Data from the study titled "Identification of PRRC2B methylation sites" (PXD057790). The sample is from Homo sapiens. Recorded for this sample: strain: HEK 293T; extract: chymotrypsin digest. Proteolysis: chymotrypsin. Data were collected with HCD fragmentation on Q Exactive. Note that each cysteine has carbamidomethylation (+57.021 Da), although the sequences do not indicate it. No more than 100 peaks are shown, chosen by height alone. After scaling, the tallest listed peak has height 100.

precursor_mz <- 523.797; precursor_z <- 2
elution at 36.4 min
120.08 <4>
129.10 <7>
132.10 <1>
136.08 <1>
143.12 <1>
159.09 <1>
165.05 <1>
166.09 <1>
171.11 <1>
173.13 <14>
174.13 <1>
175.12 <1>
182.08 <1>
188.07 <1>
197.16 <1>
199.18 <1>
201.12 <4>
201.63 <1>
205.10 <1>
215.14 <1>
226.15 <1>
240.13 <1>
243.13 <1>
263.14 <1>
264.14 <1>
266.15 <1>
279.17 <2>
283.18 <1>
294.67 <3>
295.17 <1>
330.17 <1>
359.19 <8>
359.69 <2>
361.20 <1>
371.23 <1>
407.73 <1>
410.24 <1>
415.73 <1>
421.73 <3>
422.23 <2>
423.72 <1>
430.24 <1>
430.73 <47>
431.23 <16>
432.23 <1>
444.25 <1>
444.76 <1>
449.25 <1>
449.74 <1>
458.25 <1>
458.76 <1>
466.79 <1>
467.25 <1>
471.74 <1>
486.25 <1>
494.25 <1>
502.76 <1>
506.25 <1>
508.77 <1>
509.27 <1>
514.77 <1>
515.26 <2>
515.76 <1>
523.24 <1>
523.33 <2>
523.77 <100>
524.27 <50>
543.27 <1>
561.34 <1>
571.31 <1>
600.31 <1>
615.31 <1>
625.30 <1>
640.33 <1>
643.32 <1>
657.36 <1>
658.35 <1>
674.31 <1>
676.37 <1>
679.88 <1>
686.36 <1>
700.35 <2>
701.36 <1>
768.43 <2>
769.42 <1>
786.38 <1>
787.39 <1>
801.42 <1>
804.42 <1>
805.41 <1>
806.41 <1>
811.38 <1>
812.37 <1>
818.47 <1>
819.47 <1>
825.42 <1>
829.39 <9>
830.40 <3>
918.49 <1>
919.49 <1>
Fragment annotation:
- 132.10: y1+
- 279.17: y2+
- 561.34: y5+
- 676.37: y6+
- 805.41: y7+
- 918.49: y8+
- 371.23: b3+
- 486.25: b4+
- 640.33: b6+
- 768.43: b7+
- 458.25: b8++
- 658.35: y6-H2O+
- 787.39: y7-H2O+
- 263.14: b5-H2O++
- 449.25: b8-H2O++
- 449.74: b8-NH3++
- 120.08: imm F
- 458.76: b8++ 13C
- 806.41: y7+ 13C
- 919.49: y8+ 13C
Sequence: KLEDGPKFL (fairly confident)
Theoretical neutral mass: 1045.5808 Da | Intensity explained: 6% | Bonds covered: 7 of 8 | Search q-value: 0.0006 | Termini: one end was not made by the enzyme